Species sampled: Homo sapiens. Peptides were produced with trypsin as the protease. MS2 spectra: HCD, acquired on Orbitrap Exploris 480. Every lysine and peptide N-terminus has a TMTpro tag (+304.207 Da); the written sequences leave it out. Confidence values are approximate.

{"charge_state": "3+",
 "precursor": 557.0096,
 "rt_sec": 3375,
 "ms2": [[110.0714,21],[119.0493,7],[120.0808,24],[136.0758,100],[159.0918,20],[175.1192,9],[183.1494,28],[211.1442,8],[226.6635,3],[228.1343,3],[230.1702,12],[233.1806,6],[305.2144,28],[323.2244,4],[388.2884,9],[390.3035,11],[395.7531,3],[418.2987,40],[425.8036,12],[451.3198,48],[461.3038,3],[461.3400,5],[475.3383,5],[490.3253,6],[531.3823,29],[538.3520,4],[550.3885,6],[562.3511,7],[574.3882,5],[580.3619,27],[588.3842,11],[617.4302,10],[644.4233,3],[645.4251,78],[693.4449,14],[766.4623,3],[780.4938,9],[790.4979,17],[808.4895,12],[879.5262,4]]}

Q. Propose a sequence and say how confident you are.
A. LLNYAPLEK - 0.99

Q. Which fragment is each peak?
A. imm(Y) 136.08, int. PL-CO 183.15, int. PL 211.14, int. LN 228.13, tag ion 305.21, a1 390.30, y4++ 395.75, b1 418.30, y1 451.32, b2 531.38, y2-H2O 562.35, y2 580.36, a3 617.43, b3 645.43, y3 693.44, a4 780.49, y4 790.50, b4 808.49, b5 879.53

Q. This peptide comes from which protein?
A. DNA-directed RNA polymerases I, II, and III subunit RPABC5 (POLR2L, P62875), residues 59 to 67.

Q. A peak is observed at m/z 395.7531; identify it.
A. m/z: 395.7531 | Ion: y4++ | Description: the last 4 residues (PLEK), charge 2+

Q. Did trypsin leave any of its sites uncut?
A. It has none.